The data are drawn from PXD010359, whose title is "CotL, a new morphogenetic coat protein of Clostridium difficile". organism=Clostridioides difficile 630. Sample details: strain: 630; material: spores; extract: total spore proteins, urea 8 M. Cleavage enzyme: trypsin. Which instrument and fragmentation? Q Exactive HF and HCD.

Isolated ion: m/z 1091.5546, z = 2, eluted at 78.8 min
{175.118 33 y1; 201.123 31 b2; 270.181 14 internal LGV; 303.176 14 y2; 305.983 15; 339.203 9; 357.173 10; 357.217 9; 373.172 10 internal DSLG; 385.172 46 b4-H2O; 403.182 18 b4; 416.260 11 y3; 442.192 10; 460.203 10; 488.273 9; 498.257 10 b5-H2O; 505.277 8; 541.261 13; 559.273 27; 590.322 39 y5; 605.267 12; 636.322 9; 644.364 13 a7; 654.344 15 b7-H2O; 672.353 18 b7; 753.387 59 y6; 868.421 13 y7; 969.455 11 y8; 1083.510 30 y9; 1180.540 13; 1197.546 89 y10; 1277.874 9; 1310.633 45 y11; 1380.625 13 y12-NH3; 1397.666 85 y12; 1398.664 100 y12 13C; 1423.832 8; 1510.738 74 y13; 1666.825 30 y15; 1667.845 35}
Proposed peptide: ISDSLGVLSINNTDYSSIQR
Confidence in the match: 99%
Runners-up: n/a
PTMs: none | Chemical formula: C92H152N26O35 | Calculated mass: 2181.0913 Da | Precursor error: +1.5 ppm | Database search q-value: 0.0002 | From protein: Subtilisin-like serine germination related protease (cspBA, Q185B9) | Position in protein: 614-633 | Taxon: Clostridioides difficile | Neutral mass: 2181.095 Da